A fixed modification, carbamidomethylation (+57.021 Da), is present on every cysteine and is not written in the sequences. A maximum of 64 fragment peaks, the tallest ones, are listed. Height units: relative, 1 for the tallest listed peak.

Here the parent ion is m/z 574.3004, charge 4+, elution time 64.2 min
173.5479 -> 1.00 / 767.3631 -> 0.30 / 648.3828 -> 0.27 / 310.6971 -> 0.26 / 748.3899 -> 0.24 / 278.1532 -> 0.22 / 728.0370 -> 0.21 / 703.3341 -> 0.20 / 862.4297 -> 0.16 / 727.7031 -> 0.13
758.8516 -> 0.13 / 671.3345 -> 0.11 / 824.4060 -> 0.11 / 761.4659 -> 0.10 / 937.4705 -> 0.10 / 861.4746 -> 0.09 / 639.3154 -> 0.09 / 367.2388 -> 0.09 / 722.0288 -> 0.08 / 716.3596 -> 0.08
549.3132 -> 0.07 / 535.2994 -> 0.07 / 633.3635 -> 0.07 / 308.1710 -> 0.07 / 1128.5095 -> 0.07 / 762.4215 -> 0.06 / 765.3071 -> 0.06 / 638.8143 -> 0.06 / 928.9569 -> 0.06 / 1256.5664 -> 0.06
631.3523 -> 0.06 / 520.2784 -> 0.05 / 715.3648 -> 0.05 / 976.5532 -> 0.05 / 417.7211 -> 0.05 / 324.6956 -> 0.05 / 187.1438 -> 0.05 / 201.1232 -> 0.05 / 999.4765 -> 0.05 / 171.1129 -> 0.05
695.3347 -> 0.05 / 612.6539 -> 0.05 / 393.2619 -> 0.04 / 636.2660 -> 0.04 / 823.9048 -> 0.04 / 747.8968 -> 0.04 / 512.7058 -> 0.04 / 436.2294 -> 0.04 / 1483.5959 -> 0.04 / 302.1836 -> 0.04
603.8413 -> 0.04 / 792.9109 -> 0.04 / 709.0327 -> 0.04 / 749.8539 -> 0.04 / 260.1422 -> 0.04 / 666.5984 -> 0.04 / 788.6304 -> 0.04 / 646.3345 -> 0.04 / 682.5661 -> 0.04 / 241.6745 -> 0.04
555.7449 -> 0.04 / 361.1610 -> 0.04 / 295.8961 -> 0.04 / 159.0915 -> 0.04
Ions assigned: 278.1532 (y2 +MK) | 636.2660 (y5 +NED) | 765.3071 (y6 +E) | 638.8143 (y10++) | 703.3341 (y11++ +E) | 767.3631 (y12++ +Q) | 823.9048 (y13++ +L) | 937.4705 (y15++ +QV) | 727.7031 (y18+++ +GLH) | 171.1129 (b2 +LG) | 549.3132 (b5 +LHQ) | 648.3828 (b6 +V) | 324.6956 (b6++) | 761.4659 (b7 +L) | 260.1422 (y2-H2O) | 758.8516 (y12-NH3++) | 928.9569 (y15-NH3++) | 631.3523 (b6-NH3) | 308.1710 (int. GLH) | 436.2294 (int. GLHQ) | 639.3154 (y10++ iso1) | 728.0370 (y18+++ iso1)
Putative IDs:
* LGLHQVLQELREIENEDMK [99%]
Modifications: none; Molecular formula: C98H164N28O33S; Calculated mass: 2293.1736 Da; Intensity explained: 39%; Backbone bonds with an ion: 11 of 18; Species: Mus musculus
Likely interfering peptide: TADKIEGFLDIMEIK [z=3] - 520.2784 (y4) | 633.3635 (y5) | 715.3648 (b7) | 748.3899 (y6) | 861.4746 (y7) | 862.4297 (b8)

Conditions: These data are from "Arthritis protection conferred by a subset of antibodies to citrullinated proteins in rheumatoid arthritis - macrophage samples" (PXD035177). Sample species: Mus musculus. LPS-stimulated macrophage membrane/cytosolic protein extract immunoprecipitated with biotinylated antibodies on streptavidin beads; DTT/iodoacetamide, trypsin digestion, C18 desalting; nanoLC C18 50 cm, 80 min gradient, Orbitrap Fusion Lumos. Conditions of this sample: material: macrophage protein extract; treatment: LPS stimulation overnight; dose: 500 ng/ml LPS; extract: immunoprecipitation with biotinylated monoclonal antibody. Peptides were produced with trypsin as the protease. Recorded with HCD fragmentation (instrument: Orbitrap Fusion Lumos).